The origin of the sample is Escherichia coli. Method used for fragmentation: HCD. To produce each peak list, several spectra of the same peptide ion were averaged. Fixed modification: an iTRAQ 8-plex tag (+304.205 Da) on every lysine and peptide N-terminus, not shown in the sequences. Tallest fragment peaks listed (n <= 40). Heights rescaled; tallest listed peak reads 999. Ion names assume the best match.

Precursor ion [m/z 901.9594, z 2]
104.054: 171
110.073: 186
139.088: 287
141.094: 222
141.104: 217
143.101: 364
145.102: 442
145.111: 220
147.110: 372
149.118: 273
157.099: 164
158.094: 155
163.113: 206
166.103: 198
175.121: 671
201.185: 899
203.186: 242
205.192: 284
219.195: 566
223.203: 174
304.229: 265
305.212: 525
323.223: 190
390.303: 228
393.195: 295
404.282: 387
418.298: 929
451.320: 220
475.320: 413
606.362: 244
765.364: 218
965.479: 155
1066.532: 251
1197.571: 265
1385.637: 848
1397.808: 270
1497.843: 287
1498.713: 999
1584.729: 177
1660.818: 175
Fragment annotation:
m/z 175.121: y1 +R
m/z 393.195: y3 +MS
m/z 765.364: y7
m/z 965.479: y9 +TV
m/z 1066.532: y10 +T
m/z 1197.571: y11 +M
m/z 1385.637: y13 +GM
m/z 418.298: b1 +L
m/z 475.320: b2 +G
m/z 606.362: b3 +M
m/z 158.094: y1-NH3
m/z 390.303: a1
m/z 104.054: Imm-M
m/z 305.212: whole tag
ID: LGMMTTVSGVEMSR
P(correct): 99%
Also possible: none
Theoretical neutral mass: 1801.9043 Da; Bond coverage: 8 of 13; Protein: 30S ribosome-binding factor (rbfA, P0A7G2); Species: Escherichia coli